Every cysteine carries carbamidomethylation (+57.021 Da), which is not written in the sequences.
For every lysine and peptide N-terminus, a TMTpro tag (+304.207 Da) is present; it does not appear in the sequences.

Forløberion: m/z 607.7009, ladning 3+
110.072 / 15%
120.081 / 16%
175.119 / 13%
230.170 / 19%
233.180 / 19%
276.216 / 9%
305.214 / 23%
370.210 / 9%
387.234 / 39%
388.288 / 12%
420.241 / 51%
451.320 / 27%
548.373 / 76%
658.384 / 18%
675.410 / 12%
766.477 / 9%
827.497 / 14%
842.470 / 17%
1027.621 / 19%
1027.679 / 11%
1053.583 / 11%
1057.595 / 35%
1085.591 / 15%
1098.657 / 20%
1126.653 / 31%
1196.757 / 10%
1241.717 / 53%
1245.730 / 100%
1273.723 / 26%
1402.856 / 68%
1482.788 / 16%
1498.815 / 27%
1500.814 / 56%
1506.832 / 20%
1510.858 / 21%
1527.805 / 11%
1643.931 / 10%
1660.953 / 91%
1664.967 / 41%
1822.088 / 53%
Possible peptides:
- DVRPSPVAFPK: 99%
Modified residues: only the fixed ones
Formula: C72[13C]14H139N17[15N]4O21
Share of listed intensity explained: 37%
Bond coverage: 6 of 10
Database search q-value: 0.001
Protein: Nestin (NES, A0A9F2R6X5)
Protein positions: 359-369
Organism: Python bivittatus
Measured neutral mass: 1820.081 Da
Marked peaks: 1245.730 (a9), 548.373 (y2), 420.241 (b1), 1126.653 (b8), 451.320 (y1), 1273.723 (b9), 305.214 (cleaved tag), 1098.657 (a8), 658.384 (b3-NH3), 842.470 (b5-NH3), 120.081 (immonium F), 675.410 (b3), 766.477 (y4)

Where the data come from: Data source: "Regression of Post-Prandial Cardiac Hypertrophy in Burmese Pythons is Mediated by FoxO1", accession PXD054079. Material from Python bivittatus was analysed. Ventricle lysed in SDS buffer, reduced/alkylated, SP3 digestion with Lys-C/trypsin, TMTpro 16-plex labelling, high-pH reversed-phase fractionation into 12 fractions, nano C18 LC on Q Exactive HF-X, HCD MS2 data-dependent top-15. Conditions of this sample: material: heart ventricle tissue; mixed: pooled feeding timepoints (TMT multiplex). Digested with trypsin. Instrument: Q Exactive HF-X. These are deconvoluted peaks, so an ion of higher charge, the precursor included, can appear at its 1+ m/z.